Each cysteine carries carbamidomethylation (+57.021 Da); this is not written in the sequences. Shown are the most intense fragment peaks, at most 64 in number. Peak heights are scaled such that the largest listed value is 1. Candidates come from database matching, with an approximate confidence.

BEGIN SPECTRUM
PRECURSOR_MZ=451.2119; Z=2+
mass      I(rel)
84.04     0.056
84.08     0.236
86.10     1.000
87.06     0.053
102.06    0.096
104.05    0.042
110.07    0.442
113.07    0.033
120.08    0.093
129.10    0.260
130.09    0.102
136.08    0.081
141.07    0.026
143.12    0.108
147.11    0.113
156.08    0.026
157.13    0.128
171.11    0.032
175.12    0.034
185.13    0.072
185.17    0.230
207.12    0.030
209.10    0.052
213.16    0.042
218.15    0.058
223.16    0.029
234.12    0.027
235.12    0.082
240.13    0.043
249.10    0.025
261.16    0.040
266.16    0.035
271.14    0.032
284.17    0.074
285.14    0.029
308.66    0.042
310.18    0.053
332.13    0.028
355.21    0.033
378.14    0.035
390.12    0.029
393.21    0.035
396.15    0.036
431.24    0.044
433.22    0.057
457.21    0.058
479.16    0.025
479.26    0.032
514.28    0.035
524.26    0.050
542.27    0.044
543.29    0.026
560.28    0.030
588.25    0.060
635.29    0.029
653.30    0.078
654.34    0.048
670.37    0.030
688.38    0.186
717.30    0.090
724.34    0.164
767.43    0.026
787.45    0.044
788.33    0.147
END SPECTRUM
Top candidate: IAEMM[Oxidation]YK (confidence 95%); else IAEM[Oxidation]MYK (confidence 5%)
Mods: oxidation on M5
Monoisotopic mass: 900.4085 Da
Share of listed intensity explained: 55%
Precursor neutral mass: 900.409 Da
Residues the ladder does not order: none
Peaks accounted for, taking the likeliest candidate: 84.04 imm E-H2O | 84.08 imm K-NH3 | 86.10 imm L/I | 102.06 imm E | 104.05 imm M | 129.10 y(1)-H2O | 130.09 y(1)-NH3 | 136.08 imm Y | 147.11 y(1) | 157.13 a(2) | 185.13 b(2) | 310.18 y(2) | 332.13 internal AEM | 393.21 y(3)-CH4SO | 457.21 y(3) | 479.16 internal AEMM[Oxidation] | 524.26 y(4)-CH4SO | 588.25 y(4) | 653.30 y(5)-CH4SO | 717.30 y(5) | 724.34 y(6)-CH4SO | 788.33 y(6)

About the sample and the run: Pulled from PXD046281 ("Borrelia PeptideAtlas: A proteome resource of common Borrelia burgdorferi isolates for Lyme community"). The sample under study is from Borreliella burgdorferi. The sample: run type: fraction series; strain: B31-5A4; extract: total proteome, high pH reversed-phase fractionation; fraction: fraction 1.